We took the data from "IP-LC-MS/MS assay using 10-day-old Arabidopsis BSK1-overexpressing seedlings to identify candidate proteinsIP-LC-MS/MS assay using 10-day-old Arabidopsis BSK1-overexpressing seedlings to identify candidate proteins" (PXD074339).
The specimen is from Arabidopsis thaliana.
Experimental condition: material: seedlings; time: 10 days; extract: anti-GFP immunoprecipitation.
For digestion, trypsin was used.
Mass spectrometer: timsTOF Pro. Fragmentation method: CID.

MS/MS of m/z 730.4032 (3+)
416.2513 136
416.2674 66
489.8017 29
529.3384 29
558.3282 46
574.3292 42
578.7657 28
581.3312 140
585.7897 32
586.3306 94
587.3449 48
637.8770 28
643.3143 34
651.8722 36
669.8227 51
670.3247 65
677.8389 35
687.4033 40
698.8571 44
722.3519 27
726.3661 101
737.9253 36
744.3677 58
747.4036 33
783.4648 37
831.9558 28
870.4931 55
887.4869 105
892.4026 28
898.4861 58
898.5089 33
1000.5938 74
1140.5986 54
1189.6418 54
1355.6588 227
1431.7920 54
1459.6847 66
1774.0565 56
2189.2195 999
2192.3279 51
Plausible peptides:
- [Carbamidomethyl]-RPYIPVDKYLEAGTLPTAK | 0.30
- something unlisted | 0.70
Observed mass: 2188.188 Da
Ion assignments: [(416.2513, "y4"), (529.3384, "y5"), (687.4033, "y7"), (887.4869, "y9"), (587.3449, "b4"), (783.4648, "b6"), (898.4861, "b7"), (1189.6418, "b9"), (651.8722, "b10^2"), (1431.7920, "b11"), (586.3306, "b9-18^2"), (870.4931, "a7"), (2189.2195, "precursor")]